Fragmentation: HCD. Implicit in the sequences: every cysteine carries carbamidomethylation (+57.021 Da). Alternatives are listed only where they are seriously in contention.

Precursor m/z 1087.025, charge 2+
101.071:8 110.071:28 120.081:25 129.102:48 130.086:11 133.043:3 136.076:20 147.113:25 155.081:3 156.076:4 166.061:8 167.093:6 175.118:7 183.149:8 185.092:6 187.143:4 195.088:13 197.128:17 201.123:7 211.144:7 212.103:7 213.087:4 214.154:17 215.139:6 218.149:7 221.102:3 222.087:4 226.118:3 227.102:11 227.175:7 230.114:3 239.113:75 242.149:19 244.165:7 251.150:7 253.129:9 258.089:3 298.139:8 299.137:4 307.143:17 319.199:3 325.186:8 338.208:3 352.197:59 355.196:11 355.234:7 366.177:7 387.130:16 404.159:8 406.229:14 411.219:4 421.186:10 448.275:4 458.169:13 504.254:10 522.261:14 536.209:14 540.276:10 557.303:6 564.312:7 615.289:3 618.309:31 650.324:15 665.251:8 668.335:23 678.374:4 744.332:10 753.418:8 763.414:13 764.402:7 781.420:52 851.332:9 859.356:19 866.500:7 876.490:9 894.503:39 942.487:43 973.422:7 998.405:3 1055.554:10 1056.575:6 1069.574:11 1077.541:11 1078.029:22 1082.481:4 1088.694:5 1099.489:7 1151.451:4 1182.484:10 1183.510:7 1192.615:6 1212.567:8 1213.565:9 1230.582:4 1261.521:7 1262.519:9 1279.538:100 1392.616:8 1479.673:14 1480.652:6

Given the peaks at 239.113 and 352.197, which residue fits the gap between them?
Spacing 113.084 -> leucine or isoleucine (L/I), residue mass 113.084.

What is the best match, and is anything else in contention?
  THLSTQLLPPSFWEN(+0.98)NCK	0.98

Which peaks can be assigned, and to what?
y_1 +K 147.113; y_2 +C 307.143; y_3 +N 421.186; y_4 +N(+0.98) 536.209; y_5 +E 665.251; y_6 +W 851.332; y_7 +F 998.405; y_9 +PS 1182.484; y_10 +P 1279.538; y_11 +L 1392.616; b_2 +TH 239.113; b_3 +L 352.197; b_5 +ST 540.276; b_6 +Q 668.335; b_7 +L 781.420; b_8 +L 894.503; y_1-H2O 129.102; y_1-NH3 130.086; y_3-NH3 404.159; y_10-H2O 1261.521; y_10-NH3 1262.519; b_2-H2O 221.102; b_5-H2O 522.261; b_6-H2O 650.324; b_7-H2O 763.414; b_8-H2O 876.490; a_7 753.418; int(LP-CO) 183.149; int(PS) 185.092; int(LS) 201.123; int(LP) 211.144; int(TQ-H2O) 212.103; int(LL) 227.175; int(TQ) 230.114; int(HL) 251.150; int(PPSFW) 615.289; int(PPSFWE) 744.332; imm(Q) 101.071; imm(H) 110.071; imm(F) 120.081; imm(C(cam)) 133.043
Apparently also in the isolation window: QLLTDFCTHLPNLPDSTAK [z=2] - y_2 218.149; b_2 242.149; y_3 319.199; b_3 355.234; y_4 406.229; y_6 618.309; y_9 942.487